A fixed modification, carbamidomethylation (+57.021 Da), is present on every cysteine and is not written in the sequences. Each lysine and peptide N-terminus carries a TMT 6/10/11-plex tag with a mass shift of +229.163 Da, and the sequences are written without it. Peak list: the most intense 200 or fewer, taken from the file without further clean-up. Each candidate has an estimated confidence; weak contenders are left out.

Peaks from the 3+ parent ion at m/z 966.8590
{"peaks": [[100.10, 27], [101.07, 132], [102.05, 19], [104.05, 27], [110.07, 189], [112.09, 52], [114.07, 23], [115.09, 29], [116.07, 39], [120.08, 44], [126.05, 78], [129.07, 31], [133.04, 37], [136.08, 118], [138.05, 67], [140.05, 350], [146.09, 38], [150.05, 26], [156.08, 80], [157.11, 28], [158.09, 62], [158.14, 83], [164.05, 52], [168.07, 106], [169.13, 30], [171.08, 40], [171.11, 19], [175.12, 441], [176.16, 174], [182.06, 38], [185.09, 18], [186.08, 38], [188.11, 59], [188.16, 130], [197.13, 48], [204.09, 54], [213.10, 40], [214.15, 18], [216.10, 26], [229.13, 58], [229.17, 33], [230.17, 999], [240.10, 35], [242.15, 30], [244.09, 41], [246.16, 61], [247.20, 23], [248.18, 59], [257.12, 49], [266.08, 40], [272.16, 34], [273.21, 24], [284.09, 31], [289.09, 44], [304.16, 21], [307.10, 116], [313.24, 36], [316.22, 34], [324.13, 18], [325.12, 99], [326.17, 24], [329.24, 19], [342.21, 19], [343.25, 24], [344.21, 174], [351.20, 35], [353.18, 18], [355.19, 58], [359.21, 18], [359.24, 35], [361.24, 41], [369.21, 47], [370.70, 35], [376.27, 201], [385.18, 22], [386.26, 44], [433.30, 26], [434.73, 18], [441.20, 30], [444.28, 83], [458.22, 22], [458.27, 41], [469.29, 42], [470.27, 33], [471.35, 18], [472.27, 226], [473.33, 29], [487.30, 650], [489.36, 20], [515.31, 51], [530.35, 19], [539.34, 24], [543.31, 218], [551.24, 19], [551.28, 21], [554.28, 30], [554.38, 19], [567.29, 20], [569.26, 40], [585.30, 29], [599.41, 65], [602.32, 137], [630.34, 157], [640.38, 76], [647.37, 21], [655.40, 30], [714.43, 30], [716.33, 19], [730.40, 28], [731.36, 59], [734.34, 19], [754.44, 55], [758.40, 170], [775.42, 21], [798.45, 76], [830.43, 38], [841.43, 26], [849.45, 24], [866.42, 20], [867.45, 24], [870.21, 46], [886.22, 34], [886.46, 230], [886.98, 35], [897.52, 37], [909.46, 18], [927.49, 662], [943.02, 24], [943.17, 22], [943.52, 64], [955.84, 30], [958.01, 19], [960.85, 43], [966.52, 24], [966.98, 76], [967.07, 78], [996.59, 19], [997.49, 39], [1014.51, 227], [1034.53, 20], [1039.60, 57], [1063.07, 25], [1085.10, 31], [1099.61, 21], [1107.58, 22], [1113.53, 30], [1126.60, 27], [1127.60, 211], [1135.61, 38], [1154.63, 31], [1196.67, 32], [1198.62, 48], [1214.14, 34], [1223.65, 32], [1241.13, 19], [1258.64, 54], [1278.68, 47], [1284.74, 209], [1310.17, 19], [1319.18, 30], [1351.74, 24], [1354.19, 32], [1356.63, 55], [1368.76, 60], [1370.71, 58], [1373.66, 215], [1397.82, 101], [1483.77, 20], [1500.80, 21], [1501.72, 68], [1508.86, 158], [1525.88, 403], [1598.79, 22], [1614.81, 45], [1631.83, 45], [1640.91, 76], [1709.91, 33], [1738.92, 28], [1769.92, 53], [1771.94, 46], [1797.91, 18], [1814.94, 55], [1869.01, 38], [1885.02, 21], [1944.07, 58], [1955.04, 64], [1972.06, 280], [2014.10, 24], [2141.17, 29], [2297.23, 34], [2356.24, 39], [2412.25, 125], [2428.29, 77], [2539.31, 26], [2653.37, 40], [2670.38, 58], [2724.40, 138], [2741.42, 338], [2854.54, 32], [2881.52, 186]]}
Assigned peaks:
y1+ +R	175.12
y2+ +A	246.16
y3+ +I	359.24
y4+ +Q	487.30
y5+ +D	602.32
y6+ +E	731.36
y7+ +V	830.43
y8+ +P	927.49
y9+ +K	1284.74
y10+ +L	1397.82
y11+ +Q	1525.88
y12+ +D	1640.91
y13+ +M	1771.94
y14+ +L	1885.02
y14++	943.02
y16+ +QQ	2141.17
y18+ +SQ	2356.24
y19++ +A	1214.14
b1+ +N	344.21
b2+ +Q	472.27
b3+ +A	543.31
b4+ +S	630.34
b5+ +Q	758.40
b6+ +Q	886.46
b7+ +Q	1014.51
b8+ +L	1127.60
b9+ +M	1258.64
b10+ +D	1373.66
b11+ +Q	1501.72
b12+ +L	1614.81
b13+ +K	1972.06
b16+ +PVE	2297.23
b17+ +D	2412.25
y1-H2O+	157.11
y1-NH3+	158.09
y2-NH3+	229.13
y3-NH3+	342.21
y4-H2O+	469.29
y4-NH3+	470.27
y5-NH3+	585.30
y11-NH3+	1508.86
y11-H2O++	754.44
y17-NH3++	1126.60
b7-NH3+	997.49
b10-NH3+	1356.63
b13-NH3+	1955.04
a1+	316.22
a2+	444.28
a3+	515.31
a5+	730.40
a8+	1099.61
a13+	1944.07
prec-H2O+++	960.85
int. PV-CO	169.13
int. PV	197.13
int. QL-CO	214.15
int. SQ	216.10
int. QL	242.15
int. DQ	244.09
int. QQ	257.12
int. PVE	326.17
int. QQQ	385.18
int. PVED	441.20
int. LK	471.35
int. KPV	554.38
int. PVEDQ	569.26
int. QLK	599.41
int. DQLK	714.43
imm(Q)	101.07
imm(E)	102.05
imm(M)	104.05
imm(R-NH3)	112.09
intact tag	230.17
Likeliest peptide: NQASQQQLMDQLKPVEDQIAR - 0.99
Modifications: only the fixed ones
Monoisotopic mass: 2897.5435 Da
Mass error: +4.0 ppm
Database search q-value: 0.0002
Organism: Nematostella vectensis
Precursor neutral mass: 2897.555 Da
Stretches of unproven order: none

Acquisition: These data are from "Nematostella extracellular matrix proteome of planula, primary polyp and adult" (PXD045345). Sample from Nematostella vectensis. Recorded for this sample: material: decellularized mesoglea (extracellular matrix). The digest was prepared with trypsin. The mass spectrometer was Q Exactive.